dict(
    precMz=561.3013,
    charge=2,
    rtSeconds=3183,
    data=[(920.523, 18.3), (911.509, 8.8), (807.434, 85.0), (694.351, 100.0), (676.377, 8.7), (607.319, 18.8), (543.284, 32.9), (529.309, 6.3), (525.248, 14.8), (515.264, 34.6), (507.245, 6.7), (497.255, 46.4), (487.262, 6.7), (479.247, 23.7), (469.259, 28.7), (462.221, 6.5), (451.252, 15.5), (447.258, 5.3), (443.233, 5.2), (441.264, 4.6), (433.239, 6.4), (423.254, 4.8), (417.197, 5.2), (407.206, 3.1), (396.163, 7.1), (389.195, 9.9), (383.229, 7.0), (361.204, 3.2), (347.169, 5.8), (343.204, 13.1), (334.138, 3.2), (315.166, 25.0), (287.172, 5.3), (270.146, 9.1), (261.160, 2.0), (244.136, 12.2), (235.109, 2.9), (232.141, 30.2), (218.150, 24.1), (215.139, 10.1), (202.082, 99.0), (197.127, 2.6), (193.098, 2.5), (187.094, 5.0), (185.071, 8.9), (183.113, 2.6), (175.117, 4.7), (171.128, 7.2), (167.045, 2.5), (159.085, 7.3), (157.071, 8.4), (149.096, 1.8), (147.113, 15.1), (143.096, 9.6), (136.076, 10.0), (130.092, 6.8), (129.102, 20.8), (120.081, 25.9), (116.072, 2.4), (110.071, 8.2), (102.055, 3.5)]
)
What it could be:
#1 SNIISFLDGR [99%]
Monoisotopic mass: 1120.5877 Da
Precursor error: +0.3 ppm
Backbone bonds with an ion: 7 of 9
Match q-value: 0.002
Precursor neutral mass: 1120.588 Da
Order not shown by the fragments: S1-N2, F6-L7
Peak labels:
y6: 694.351
b2: 202.082
y7: 807.434
y2: 232.141
Imm-F: 120.081
b3: 315.166
y5: 607.319
y8: 920.523
y3: 347.169
a3: 287.172
y1: 175.117
SF internal: 235.109
FL internal: 261.160

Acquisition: The proteins underwent trypsin digestion.